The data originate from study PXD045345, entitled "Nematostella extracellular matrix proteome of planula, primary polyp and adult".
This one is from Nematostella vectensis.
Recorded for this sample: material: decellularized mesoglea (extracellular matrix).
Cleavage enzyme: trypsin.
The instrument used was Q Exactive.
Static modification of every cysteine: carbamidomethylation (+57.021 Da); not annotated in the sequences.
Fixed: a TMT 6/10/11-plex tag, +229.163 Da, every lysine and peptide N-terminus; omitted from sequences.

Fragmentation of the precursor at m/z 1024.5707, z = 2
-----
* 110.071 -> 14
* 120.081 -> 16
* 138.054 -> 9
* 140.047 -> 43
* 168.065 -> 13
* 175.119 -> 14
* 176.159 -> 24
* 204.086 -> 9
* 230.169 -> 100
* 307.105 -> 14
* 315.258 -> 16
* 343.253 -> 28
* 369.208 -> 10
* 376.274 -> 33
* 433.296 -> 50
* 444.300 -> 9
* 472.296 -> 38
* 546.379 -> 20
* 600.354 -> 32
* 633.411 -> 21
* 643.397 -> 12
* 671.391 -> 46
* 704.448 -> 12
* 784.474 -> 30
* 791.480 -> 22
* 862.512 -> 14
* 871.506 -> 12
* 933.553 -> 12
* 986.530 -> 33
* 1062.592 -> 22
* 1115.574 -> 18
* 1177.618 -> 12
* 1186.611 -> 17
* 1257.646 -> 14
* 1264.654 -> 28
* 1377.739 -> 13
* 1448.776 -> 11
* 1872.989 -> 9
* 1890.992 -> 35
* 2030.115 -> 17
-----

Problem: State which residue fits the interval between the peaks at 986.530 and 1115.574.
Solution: Gap of 129.044 observed, consistent with residue mass 129.043 for glutamate (E).

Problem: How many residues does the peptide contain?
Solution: Number of residues: 16.

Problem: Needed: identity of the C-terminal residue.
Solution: Lysine (K).

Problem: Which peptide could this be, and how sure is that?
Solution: LEQALSDEAASASIGK
Confidence: 99%

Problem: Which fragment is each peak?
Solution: 230.169 is intact tag, 315.258 is a1, 343.253 is b1, 376.274 is y1, 433.296 is y2, 444.300 is a2, 472.296 is b2, 546.379 is y3, 600.354 is b3, 633.411 is y4, 643.397 is a4, 671.391 is b4, 704.448 is y5, 784.474 is b5, 791.480 is y6, 862.512 is y7, 871.506 is b6, 933.553 is y8, 986.530 is b7, 1062.592 is y9, 1115.574 is b8, 1177.618 is y10, 1186.611 is b9, 1257.646 is b10, 1264.654 is y11, 1377.739 is y12, 1448.776 is y13